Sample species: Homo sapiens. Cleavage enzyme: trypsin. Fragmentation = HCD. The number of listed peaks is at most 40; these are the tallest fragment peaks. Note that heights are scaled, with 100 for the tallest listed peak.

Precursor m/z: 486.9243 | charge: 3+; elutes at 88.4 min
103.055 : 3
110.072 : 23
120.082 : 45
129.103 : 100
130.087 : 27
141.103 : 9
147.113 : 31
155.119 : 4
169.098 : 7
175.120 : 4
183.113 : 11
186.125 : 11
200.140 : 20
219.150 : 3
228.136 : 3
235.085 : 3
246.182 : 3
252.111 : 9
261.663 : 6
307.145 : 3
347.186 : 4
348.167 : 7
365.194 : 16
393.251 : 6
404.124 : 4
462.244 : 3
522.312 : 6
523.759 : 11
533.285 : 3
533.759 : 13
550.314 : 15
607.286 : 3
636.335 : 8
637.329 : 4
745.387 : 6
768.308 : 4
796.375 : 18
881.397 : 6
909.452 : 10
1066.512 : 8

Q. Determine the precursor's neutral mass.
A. Multiplying (m/z − 1.00728) by 3 gives a neutral mass of 1457.751 Da.

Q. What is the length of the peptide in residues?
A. A total of 13 residues.

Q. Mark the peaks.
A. 110.072 -> immonium H, 120.082 -> immonium F, 129.103 -> y1-H2O, 130.087 -> y1-NH3, 141.103 -> b3-H2O^2+, 147.113 -> y1, 169.098 -> b2-NH3, 186.125 -> b2, 200.140 -> internal-LN-CO, 228.136 -> internal-LN, 246.182 -> y2, 252.111 -> internal-NH, 365.194 -> internal-LNH, 393.251 -> y3, 404.124 -> internal-C(cam)GAD, 523.759 -> y9^2+, 533.285 -> b5-NH3, 533.759 -> b10^2+, 550.314 -> b5, 607.286 -> b11^2+, 636.335 -> y6, 637.329 -> y11^2+, 796.375 -> y7, 909.452 -> y8, 1066.512 -> b10

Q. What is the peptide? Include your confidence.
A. GKLNHLC(cam)GADFVK
Estimated confidence: 0.99

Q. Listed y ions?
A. y1, y2, y3, y6, y7, y8, y9 and y11.